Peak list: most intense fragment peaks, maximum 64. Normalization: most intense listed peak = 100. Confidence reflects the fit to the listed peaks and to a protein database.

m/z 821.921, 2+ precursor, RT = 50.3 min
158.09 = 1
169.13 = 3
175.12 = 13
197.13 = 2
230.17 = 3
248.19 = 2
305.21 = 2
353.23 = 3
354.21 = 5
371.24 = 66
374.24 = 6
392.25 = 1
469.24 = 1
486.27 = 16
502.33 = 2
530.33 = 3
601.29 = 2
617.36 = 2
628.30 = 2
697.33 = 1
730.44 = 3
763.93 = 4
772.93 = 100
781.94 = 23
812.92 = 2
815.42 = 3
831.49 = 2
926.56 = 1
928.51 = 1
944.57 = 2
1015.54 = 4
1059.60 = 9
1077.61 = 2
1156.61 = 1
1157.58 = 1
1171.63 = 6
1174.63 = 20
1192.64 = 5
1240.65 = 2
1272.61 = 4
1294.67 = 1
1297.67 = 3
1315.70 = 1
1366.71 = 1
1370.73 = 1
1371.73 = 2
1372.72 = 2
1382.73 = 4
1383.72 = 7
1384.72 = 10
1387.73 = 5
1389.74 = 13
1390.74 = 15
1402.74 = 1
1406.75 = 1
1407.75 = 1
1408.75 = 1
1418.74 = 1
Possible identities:
#1 [+304.2071]-S[+79.9663]GVSITIDDPVR | near certain
Elemental formula: C61[13C]7H117N16[15N]2O26P | Cleavages seen: 8 of 11 | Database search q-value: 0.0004 | From protein: Apoptotic chromatin condensation inducer in the nucleus (ACIN1, Q9UKV3) | Location: 987-998 | Protein's organism: Homo sapiens | Observed mass: 1641.827 Da | Order not fixed by the main ion series: G2-V3, T6-I7, P10-V11
Peak assignments: y1-NH3 158.09, internal PV-CO 169.13, y1 175.12, internal PV 197.13, cleaved tag 305.21, y3-H2O 353.23, y3-NH3 354.21, y3 371.24, y4-NH3 469.24, y4 486.27, b3-H3PO4 530.33, y5 601.29, b4-H3PO4 617.36, b3 628.30, b4-H2O 697.33, b5-H3PO4 730.44, precursor-H3PO4²⁺ 772.93, precursor-H2O²⁺ 812.92, y7 815.42, b6-H3PO4 831.49, y8 928.51, b7-H3PO4 944.57, y9 1015.54, b8-H3PO4 1059.60, b8 1157.58, y11 1171.63, b9-H3PO4 1174.63, b9 1272.61

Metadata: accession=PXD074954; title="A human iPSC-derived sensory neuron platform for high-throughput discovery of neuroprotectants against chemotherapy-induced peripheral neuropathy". Sample: Homo sapiens. Recorded for this sample: run type: fraction series; extract: Fe-NTA phosphopeptide enrichment; fraction: 21. Proteolysis: trypsin. Precursors were fragmented using HCD; instrument: Orbitrap Ascend.